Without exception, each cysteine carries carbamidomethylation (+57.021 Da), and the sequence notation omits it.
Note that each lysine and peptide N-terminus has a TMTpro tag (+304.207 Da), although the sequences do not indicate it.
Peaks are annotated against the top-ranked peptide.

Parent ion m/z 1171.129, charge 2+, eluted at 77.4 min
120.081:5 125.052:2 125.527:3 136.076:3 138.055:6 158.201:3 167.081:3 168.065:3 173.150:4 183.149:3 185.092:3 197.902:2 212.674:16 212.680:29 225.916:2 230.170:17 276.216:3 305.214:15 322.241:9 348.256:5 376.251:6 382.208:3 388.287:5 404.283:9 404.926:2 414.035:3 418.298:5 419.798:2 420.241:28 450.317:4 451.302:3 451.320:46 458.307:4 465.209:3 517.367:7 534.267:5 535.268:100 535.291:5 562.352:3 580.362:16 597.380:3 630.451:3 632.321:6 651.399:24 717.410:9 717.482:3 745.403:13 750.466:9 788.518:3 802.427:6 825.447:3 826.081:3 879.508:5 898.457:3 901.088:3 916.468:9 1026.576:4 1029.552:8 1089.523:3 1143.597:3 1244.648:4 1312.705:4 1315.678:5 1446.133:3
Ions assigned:
535.268	b2
451.320	y1
420.241	b1
651.399	y3
580.362	y2
305.214	tag ion
745.403	b4
916.468	b6
750.466	y4
717.410	a4
1029.552	b7
802.427	b5
632.321	b3
879.508	y5
120.081	F immonium
1315.678	b10
1026.576	y6
1312.705	y9
1244.648	b9
562.352	y2-H2O
382.208	int PIGN
1143.597	b8
898.457	b6-H2O
Interpretation: DDPIGNLNTAFEVAEK
Confidence in the match: 0.99
Mods: only the fixed ones
Molecular formula: C91[13C]14H167N21[15N]4O34
Intensity explained: 62%
Bond coverage: 15 of 15
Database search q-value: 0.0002
From protein: Actinin alpha 3, isoform CRA_a (Actn3, F7FM00)
Protein positions: 212-227
Taxon: Rattus norvegicus
Neutral mass: 2340.243 Da

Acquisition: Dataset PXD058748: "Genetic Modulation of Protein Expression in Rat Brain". Organism(s): Rattus norvegicus. Protease used: trypsin. Peptides were fragmented with HCD and the spectra were recorded on Orbitrap Fusion.